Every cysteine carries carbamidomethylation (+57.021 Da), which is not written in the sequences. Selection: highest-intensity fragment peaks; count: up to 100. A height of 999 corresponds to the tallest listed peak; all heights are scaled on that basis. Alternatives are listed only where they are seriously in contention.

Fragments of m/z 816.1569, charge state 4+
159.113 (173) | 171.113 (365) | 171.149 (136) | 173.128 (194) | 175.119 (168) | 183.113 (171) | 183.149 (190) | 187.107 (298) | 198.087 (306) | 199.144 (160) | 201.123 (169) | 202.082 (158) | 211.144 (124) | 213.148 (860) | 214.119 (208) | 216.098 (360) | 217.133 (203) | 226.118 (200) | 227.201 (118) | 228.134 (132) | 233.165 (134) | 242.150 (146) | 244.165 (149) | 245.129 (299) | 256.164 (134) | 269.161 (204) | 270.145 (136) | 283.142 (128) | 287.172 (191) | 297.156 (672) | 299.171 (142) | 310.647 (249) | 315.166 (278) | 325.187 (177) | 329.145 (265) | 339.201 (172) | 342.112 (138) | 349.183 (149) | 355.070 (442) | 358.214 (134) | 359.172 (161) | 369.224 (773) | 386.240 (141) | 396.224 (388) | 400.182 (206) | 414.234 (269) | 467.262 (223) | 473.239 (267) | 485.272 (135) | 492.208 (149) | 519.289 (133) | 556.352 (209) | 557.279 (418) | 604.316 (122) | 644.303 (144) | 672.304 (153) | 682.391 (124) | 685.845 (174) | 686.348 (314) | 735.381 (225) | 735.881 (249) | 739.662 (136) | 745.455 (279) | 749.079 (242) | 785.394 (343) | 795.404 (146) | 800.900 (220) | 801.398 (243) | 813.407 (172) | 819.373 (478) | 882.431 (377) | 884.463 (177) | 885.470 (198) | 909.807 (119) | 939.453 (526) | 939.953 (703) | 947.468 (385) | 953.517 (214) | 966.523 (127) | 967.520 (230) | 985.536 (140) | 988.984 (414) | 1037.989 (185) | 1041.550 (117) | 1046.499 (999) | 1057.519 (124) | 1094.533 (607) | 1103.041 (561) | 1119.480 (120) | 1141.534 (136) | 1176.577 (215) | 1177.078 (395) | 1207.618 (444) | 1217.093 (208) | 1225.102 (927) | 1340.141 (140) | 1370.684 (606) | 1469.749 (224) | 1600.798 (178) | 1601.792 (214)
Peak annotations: 159.113 int(SV-CO), 171.113 int(VA), 171.149 int(VV-CO), 175.119 y1, 187.107 int(SV), 198.087 b3-H2O, 199.144 int(VV), 214.119 int(VN), 216.098 b3, 217.133 int(PF-CO), 245.129 int(PF), 287.172 a4, 297.156 b4-H2O, 315.166 b4, 329.145 int(VND), 358.214 int(PFI), 386.240 a5, 396.224 b5-H2O, 400.182 int(AVND), 414.234 b5, 467.262 b6-H2O, 473.239 int(DPFI), 485.272 b6, 492.208 int(DVNY), 557.279 y5, 604.316 y10^2, 672.304 y6, 685.845 y11^2, 686.348 int(PFIDVN), 735.381 y12^2, 735.881 y12^2 iso1, 795.404 b9-H2O, 800.900 y13^2, 801.398 y13^2 iso1, 813.407 b9, 819.373 y7, 882.431 y14^2, 939.453 y15^2, 939.953 y15^2 iso1, 947.468 y8, 988.984 y16^2, 1037.989 y17-NH3^2, 1046.499 y17^2, 1094.533 y9, 1103.041 y18^2, 1176.577 y19^2, 1177.078 y19^2 iso1, 1207.618 y10, 1225.102 y20^2, 1370.684 y11, 1469.749 y12, 1600.798 y13, 1601.792 y13 iso1
Proposed peptides:
#1 GASVVAVNDPFIDVNYMVYLFKFDSTHGR: 0.99
Formula: C150H221N37O43S; Calculated monoisotopic mass: 3260.5965 Da; Intensity explained: 64%; Precursor neutral mass: 3260.598 Da

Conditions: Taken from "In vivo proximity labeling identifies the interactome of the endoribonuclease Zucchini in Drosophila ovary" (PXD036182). Sample origin: Drosophila melanogaster. Recorded for this sample: material: ovary; genotype: transgenic Zucchini-TurboID; treatment: bait: Zucchini-TurboID; extract: streptavidin-enriched biotinylated peptides. The digestion used trypsin. The instrument in this experiment was Orbitrap Eclipse; ions were fragmented by HCD.